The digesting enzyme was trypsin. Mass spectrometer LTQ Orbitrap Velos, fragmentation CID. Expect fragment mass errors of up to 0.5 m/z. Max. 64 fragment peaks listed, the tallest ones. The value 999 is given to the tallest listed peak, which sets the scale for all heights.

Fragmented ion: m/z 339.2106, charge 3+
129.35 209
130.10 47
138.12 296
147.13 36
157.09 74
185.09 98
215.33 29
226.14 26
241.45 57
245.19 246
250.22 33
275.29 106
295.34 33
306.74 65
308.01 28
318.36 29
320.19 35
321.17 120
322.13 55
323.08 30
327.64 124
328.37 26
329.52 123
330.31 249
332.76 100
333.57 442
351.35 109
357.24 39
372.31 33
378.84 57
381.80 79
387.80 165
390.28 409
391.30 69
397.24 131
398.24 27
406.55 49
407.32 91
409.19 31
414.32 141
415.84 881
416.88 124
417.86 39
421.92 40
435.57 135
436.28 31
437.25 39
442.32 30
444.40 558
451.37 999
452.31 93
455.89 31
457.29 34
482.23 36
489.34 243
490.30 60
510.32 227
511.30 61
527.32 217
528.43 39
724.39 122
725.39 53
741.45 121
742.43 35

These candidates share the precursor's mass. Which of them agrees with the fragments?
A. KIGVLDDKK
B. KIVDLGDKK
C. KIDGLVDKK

Answer: C

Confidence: 99%
Peak assignments: 147.13 = y1 +K; 275.29 = y2 +K; 138.12 = y2^2; 390.28 = y3 +D; 489.34 = y4 +V; 245.19 = y4^2; 330.31 = y6^2 +GL; 387.80 = y7^2 +D; 444.40 = y8^2 +I; 357.24 = b3 +KID; 414.32 = b4 +G; 527.32 = b5 +L; 741.45 = b7 +VD; 130.10 = y1-17; 397.24 = b4-17; 510.32 = b5-17; 724.39 = b7-17; 435.57 = b8^2 or y8-18^2; 333.57 = prec-18^3; 391.30 = y3 M+1; 398.24 = b4-17 M+1; 490.30 = y4 M+1; 511.30 = b5-17 M+1; 528.43 = b5 M+1; 725.39 = b7-17 M+1; 742.43 = b7 M+1